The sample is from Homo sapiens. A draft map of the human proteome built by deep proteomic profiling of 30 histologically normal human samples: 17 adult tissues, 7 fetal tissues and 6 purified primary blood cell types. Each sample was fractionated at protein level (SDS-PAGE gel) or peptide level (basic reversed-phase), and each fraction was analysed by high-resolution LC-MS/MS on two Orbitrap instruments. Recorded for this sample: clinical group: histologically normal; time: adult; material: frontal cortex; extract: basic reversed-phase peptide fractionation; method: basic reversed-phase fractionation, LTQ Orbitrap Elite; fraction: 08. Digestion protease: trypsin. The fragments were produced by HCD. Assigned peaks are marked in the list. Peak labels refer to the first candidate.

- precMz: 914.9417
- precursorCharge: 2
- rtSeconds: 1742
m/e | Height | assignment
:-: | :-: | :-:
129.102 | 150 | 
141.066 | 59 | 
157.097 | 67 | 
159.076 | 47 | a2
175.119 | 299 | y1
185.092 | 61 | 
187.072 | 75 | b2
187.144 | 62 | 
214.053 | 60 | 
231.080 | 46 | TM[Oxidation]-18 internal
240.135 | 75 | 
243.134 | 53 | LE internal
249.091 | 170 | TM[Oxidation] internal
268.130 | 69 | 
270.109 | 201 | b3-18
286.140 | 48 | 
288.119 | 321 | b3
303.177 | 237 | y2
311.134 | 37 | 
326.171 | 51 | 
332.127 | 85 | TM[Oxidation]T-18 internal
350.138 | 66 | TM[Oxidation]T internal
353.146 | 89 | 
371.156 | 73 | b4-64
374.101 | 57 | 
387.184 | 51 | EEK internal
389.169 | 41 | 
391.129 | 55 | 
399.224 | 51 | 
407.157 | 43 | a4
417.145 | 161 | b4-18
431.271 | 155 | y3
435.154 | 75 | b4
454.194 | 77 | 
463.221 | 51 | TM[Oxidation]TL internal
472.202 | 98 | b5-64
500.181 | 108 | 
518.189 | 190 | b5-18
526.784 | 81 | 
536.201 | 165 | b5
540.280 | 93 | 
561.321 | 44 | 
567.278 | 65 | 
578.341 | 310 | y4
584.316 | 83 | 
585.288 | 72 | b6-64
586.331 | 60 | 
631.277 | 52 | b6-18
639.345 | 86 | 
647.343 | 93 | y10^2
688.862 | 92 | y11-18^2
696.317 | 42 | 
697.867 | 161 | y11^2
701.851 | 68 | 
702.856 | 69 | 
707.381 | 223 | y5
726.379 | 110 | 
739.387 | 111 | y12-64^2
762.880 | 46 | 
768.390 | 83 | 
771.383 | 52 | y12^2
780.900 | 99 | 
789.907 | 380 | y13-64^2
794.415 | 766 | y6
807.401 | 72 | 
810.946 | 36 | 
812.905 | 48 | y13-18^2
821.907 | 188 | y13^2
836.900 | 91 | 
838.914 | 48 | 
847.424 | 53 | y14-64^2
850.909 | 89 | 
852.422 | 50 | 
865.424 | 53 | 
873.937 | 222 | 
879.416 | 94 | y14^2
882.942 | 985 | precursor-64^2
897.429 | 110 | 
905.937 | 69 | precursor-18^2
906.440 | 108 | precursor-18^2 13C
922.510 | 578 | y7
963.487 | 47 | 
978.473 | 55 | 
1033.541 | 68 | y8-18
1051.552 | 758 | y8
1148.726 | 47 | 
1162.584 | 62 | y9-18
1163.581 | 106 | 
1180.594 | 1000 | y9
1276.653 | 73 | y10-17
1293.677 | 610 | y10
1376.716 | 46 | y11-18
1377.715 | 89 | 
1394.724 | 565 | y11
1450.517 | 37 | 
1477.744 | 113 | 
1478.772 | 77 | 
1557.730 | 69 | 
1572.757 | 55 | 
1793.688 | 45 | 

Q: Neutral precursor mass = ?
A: 1827.869 Da, where the mass equals 2 times (m/z − 1.00728).

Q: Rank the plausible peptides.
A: ADTM[Oxidation]TLEEKSEFKQR
P(correct): 99%